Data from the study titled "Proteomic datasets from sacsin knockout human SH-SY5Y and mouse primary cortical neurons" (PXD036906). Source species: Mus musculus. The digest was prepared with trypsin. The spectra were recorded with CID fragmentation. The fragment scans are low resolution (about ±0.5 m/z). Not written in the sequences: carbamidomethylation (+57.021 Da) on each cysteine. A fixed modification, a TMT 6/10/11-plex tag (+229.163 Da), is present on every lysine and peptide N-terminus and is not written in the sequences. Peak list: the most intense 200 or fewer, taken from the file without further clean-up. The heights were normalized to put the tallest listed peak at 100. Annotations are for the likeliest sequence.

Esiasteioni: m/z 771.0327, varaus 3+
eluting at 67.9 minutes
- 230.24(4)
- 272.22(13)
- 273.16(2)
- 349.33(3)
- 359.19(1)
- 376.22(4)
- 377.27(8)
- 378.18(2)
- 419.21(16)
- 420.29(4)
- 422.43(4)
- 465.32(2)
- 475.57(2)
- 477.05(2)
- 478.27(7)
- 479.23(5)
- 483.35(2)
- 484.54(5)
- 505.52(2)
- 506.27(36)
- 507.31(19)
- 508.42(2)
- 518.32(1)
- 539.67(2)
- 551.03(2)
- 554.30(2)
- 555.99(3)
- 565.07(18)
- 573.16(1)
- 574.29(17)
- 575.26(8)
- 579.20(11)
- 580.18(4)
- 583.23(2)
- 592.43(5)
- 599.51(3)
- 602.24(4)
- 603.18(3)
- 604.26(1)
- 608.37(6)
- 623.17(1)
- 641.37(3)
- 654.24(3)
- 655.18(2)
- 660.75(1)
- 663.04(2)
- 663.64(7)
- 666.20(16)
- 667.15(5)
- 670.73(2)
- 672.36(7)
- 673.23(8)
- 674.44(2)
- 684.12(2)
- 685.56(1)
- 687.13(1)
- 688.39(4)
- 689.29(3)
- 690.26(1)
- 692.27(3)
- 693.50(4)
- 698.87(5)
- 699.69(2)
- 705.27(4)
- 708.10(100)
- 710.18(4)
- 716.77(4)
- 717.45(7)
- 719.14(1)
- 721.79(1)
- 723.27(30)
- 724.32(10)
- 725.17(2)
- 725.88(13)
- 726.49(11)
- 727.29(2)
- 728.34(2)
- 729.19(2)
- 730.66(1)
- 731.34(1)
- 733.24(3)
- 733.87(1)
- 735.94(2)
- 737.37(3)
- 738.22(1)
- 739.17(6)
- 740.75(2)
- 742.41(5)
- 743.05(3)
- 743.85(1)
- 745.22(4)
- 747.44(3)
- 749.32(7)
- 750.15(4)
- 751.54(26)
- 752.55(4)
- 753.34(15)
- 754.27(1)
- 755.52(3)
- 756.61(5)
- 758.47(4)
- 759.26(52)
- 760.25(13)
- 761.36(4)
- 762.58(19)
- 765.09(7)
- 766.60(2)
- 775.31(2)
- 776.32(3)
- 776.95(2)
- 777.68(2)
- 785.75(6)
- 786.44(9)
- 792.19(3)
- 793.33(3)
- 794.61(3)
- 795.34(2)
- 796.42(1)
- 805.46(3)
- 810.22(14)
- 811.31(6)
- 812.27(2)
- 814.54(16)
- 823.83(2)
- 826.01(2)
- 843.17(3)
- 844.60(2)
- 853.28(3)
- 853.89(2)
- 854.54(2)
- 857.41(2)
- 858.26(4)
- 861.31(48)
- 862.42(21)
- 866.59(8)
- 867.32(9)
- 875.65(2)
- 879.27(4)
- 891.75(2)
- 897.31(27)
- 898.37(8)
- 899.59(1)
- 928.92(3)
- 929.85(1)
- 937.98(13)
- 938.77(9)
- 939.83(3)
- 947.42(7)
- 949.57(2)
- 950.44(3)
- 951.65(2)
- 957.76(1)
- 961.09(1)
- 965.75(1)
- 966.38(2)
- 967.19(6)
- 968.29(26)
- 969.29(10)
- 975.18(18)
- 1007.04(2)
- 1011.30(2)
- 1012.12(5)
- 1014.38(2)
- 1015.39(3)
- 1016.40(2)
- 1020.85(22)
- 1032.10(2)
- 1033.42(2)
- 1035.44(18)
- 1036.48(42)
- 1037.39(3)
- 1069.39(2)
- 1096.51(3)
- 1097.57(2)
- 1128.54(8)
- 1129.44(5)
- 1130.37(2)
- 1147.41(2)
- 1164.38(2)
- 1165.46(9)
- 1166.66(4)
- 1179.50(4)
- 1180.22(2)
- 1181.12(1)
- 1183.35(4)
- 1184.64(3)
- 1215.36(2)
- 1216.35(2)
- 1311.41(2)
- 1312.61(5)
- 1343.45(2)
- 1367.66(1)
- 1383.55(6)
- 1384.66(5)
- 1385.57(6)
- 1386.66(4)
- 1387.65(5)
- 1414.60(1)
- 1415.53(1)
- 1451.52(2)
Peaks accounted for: 272.22 (y2); 419.21 (y3); 579.20 (y4); 666.20 (y5); 723.27 (y6); 810.22 (y7); 897.31 (y8); 968.29 (y9); 1183.35 (y11); 725.88 (y14^2); 776.32 (y15^2); 602.24 (b3); 673.23 (b4); 861.31 (b6); 1015.39 (b8); 1128.54 (b9); 708.10 (b12^2); 751.54 (b13^2); 867.32 (b16^2); 1020.85 (b18^2); 705.27 (y6-H2O); 879.27 (y8-H2O); 1165.46 (y11-H2O); 814.54 (b15-H2O^2); 937.98 (b17-H2O^2); 574.29 (a3); 420.29 (y3 M+1); 580.18 (y4 M+1); 667.15 (y5 M+1); 724.32 (y6 M+1); 811.31 (y7 M+1); 862.42 (b6 M+1); 898.37 (y8 M+1); 969.29 (y9 M+1); 1016.40 (b8 M+1); 1129.44 (b9 M+1); 1166.66 (y11-H2O M+1)
Top candidate: EDQASTPGLSQASSGSCFPR
P(correct): 99%
Elemental formula: C92[13C]4H152N27[15N]O36S; Monoisotopic mass: 2310.0749 Da; Error: +0.6 ppm; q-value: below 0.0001; Species: Mus musculus; Measured neutral mass: 2310.076 Da